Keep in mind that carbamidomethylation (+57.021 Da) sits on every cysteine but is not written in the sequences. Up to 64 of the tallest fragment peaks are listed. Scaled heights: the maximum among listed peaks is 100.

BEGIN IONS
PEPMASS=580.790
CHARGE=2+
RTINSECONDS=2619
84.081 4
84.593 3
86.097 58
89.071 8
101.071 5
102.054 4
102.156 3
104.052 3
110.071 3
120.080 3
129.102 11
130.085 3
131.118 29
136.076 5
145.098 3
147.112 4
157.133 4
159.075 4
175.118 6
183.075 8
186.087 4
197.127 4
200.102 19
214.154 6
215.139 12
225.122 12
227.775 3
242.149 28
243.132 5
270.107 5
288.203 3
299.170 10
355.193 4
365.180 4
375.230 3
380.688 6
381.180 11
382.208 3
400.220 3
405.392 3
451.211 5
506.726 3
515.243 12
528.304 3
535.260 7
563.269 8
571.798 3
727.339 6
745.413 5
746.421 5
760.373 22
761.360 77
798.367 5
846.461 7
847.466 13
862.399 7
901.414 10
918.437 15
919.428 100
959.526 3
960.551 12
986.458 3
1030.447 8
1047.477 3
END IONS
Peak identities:
- y1+, 175.118
- y2+, 288.203
- y3+, 375.230
- y4+, 535.260
- y6+, 761.360
- y6++, 381.180
- y7+, 862.399
- y8+, 919.428
- y9+, 1047.477
- b2+, 242.149
- b3+, 299.170
- b4+, 400.220
- b9+, 986.458
- y8-H2O+, 901.414
- y8-H2O++, 451.211
- y9-NH3+, 1030.447
- y9-H2O++, 515.243
- b2-NH3+, 225.122
- b4-H2O+, 382.208
- a2+, 214.154
- GT internal, 159.075
- QG internal, 186.087
- imm. L/I, 86.097
- imm. Q, 101.071
- imm. E, 102.054
Leading candidate: LQGTPECSLR
Confidence: 99%
Modified residues: only the fixed ones; Share of listed intensity explained: 59%; Neutral mass: 1159.565 Da; Stretches of unproven order: P5-E6

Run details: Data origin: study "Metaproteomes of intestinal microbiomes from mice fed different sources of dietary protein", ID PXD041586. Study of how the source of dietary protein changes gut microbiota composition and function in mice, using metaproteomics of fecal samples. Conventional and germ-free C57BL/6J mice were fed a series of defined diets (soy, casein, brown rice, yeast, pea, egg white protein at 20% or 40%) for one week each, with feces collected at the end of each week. Protease for the digest: trypsin. Setup: Q Exactive HF, HCD.